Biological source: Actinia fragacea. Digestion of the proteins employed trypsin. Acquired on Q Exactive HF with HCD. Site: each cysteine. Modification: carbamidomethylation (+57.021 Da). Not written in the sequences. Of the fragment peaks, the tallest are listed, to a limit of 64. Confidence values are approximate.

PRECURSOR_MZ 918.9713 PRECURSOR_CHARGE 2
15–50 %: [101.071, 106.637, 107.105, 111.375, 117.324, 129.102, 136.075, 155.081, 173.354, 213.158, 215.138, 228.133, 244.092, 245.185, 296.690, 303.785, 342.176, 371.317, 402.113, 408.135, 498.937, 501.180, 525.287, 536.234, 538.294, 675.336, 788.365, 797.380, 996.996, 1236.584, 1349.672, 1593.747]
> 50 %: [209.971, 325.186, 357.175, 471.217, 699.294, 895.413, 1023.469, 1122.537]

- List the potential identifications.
  KYEDYPVQVNLNELL (confidence 0.99)

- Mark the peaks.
  699.29: b_5
1023.47: b_8
357.18: internal LNE
895.41: b_7
1122.54: b_9
471.22: internal NLNE
325.19: internal PVQ
1236.58: b_10
245.19: y_2
342.18: internal QVN
675.34: b_11++
788.37: b_13-NH3++
101.07: immonium Q
1349.67: b_11
136.08: immonium Y
408.14: internal YED
538.29: internal PVQVN
536.23: b_4

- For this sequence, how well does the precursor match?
  The error is -1.4 ppm, given a calculated m/z of 918.9725.

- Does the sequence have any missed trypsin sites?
  Uncut after K1; total 1.

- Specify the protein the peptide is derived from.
  ZP domain-containing protein-like (LOC116286477, A0A6P8H8V9, Actinia tenebrosa), residues 188 to 202.